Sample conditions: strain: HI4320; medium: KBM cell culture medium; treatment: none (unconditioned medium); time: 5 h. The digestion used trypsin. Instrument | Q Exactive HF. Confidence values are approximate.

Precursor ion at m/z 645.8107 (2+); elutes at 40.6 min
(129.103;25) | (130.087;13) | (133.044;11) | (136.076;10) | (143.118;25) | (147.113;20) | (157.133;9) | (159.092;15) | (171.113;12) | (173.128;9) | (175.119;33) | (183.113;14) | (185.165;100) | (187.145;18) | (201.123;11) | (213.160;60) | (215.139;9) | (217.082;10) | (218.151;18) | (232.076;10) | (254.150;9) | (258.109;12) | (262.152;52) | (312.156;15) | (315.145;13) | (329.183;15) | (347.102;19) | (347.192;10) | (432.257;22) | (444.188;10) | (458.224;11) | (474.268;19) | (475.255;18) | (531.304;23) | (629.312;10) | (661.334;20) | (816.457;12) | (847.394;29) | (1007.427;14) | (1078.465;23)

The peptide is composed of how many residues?
11 amino acid residues.

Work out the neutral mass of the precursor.
1289.607 Da. Working: subtract the proton mass 1.00728 from the m/z, then multiply by 2.

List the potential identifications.
VLAC[Carbamidomethyl]GEWQEAK (0.99)

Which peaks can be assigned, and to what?
129.103 y1-H2O; 130.087 y1-NH3; 133.044 C(cam) immonium; 147.113 y1; 159.092 W immonium; 185.165 a2; 201.123 y2-NH3; 213.160 b2; 218.151 y2; 232.076 AC[Carbamidomethyl] internal; 258.109 QE internal; 315.145 WQ internal; 329.183 y3-H2O; 347.102 C[Carbamidomethyl]GE internal; 347.192 y3; 444.188 EWQ internal; 458.224 y4-NH3; 475.255 y4; 661.334 y5; 847.394 y7; 1007.427 y8; 1078.465 y9

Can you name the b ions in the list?
b2.

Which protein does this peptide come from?
Bifunctional purine biosynthesis protein PurH (purH, B4EYT2, Proteus mirabilis), residues 364 to 374.

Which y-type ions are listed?
y1, y2, y3, y4, y5, y7, y8 and y9.